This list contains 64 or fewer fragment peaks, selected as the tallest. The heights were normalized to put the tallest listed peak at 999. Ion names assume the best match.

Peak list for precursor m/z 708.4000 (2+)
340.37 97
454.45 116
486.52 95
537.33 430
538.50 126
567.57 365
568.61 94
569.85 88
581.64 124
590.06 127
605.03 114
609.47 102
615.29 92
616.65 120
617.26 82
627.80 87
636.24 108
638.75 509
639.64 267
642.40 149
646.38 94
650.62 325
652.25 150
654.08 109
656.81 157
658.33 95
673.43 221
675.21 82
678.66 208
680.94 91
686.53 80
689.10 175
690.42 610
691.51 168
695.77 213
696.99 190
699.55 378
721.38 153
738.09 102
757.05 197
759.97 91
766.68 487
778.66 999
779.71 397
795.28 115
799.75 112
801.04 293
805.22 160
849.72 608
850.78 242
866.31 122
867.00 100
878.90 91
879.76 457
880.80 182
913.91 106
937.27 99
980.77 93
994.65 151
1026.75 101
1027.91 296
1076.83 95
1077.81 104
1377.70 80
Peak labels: 340.37 (b3+); 454.45 (b5+); 537.33 (y4+); 538.50 (y4+ M+1); 567.57 (b6+); 568.61 (b6+ M+1); 638.75 (b7+); 639.64 (b7+ M+1); 650.62 (y5+); 652.25 (y13++); 695.77 (b8+); 699.55 (prec-H2O++); 766.68 (b9+); 778.66 (y7+); 779.71 (y7+ M+1); 849.72 (y8+); 850.78 (y8+ M+1); 879.76 (b10+); 880.80 (b10+ M+1); 1026.75 (b11+); 1076.83 (y11+)
Ranked matches:
1. [+42.0106]-ALLGGIAGALFQDK - 0.99
Mods: acetylation on the N-terminus; Calculated monoisotopic mass: 1414.7820 Da; Backbone bonds with an ion: 9 of 13; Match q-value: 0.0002; Order not fixed by the main ion series: Q12-K14

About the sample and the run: Source species: Selaginella moellendorffii. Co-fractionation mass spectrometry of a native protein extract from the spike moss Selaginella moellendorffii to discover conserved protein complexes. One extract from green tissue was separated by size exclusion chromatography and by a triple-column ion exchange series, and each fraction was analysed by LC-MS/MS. Sample conditions: run type: fraction series; material: green tissue; extract: native protein extract, size exclusion chromatography; fraction: SEC fraction 04. Digest: trypsin. Measurements were performed with Orbitrap Fusion Lumos as the instrument. Fragment masses are of low resolution, good to about 0.5 m/z.